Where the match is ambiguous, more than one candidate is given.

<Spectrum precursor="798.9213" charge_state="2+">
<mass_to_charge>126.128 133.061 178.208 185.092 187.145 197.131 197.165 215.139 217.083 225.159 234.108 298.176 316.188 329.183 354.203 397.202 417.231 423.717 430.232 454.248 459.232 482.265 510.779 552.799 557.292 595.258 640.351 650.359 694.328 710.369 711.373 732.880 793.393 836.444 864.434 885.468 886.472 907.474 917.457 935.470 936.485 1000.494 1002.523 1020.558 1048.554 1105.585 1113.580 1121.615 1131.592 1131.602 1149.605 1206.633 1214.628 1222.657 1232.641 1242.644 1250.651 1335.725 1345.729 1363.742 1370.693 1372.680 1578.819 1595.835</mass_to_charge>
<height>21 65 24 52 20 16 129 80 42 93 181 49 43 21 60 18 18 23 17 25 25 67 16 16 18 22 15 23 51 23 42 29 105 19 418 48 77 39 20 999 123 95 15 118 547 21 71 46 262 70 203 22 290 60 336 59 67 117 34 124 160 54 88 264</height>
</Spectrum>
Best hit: EHRGDVVAALTTLTN
Confidence: confident
Modified residues: none; Chemical formula: C67H113N21O24; Theoretical neutral mass: 1595.8267 Da; Mass error: +0.8 ppm; Explained intensity: 63%; Cleavages seen: 10 of 14; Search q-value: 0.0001; From protein: Huntingtin-interacting protein K (LOC113500500, A0A7E5WA95); Species: Trichoplusia ni
Marked peaks: 935.47 [b(9)], 1048.55 [b(10)], 864.43 [b(8)], 1232.64 [b(12)-H2O], 1131.59 [b(11)-H2O], 1149.61 [b(11)], 234.11 [y(2)], 1363.74 [b(13)], 1020.56 [a(10)], 793.39 [b(7)], 215.14 [internal-LT], 1250.65 [b(12)], 133.06 [y(1)], 1222.66 [a(12)], 694.33 [b(6)], 298.18 [internal-LTT-H2O], 316.19 [internal-LTT], 217.08 [y(2)-NH3], 907.47 [a(9)], 1345.73 [b(13)-H2O], 459.23 [b(9)-H2O 2+], 423.72 [b(8)-H2O 2+], 595.26 [b(5)], 329.18 [y(3)-H2O], 187.15 [internal-LT-CO], 917.46 [b(9)-H2O], 836.44 [a(8)], 397.20 [b(7) 2+], 430.23 [y(4)-H2O]

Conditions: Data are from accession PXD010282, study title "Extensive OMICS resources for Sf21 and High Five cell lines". The study covers Spodoptera frugiperda and Trichoplusia ni. Sample conditions: strain: High Five; material: cells; extract: tryptic peptides, high pH reversed-phase prefractionated; method: MaxQuant Andromeda peak list, HCD FTMS. The digesting enzyme was trypsin. Fragments with a clear isotope pattern were recalculated as singly charged ions.